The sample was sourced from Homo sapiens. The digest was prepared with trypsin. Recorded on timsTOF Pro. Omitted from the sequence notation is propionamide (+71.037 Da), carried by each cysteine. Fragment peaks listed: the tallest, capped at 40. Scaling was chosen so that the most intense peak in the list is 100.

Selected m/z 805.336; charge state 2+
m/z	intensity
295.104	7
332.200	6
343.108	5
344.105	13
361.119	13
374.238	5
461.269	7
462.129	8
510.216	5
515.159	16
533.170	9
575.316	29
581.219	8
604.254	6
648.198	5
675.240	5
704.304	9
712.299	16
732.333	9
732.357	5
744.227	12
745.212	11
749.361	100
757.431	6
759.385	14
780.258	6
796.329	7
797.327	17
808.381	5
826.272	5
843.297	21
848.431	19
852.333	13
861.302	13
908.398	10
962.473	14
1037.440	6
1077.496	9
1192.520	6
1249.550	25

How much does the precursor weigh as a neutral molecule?
Neutral mass = 2 × (m/z − 1.00728) = 1608.657 Da.

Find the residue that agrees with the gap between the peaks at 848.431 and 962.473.
Measured gap 114.042 versus residue mass 114.043: a match to asparagine (N).

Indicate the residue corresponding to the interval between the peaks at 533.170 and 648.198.
The separation is 115.028, consistent with aspartate (D) at residue mass 115.027.

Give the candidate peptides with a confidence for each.
EGCGDDNVCNSNLK, secure

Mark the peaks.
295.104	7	unknown
332.200	6	unknown
343.108	5	b3-H2O
344.105	13	unknown
361.119	13	b3
374.238	5	y3
461.269	7	y4
462.129	8	int CGDD
510.216	5	unknown
515.159	16	b5-H2O
533.170	9	b5
575.316	29	y5
581.219	8	unknown
604.254	6	unknown
648.198	5	b6
675.240	5	unknown
704.304	9	unknown
712.299	16	y12++
732.333	9	y6-NH3
732.357	5	unknown
744.227	12	b7-H2O
745.212	11	b7-NH3
749.361	100	y6
757.431	6	unknown
759.385	14	unknown
780.258	6	unknown
796.329	7	precursor-H2O++
797.327	17	unknown
808.381	5	unknown
826.272	5	unknown
843.297	21	b8-H2O
848.431	19	y7
852.333	13	unknown
861.302	13	b8
908.398	10	unknown
962.473	14	y8
1037.440	6	unknown
1077.496	9	y9
1192.520	6	y10
1249.550	25	y11

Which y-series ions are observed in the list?
y3, y4, y5, y6, y7, y8, y9, y10, y11 and y12.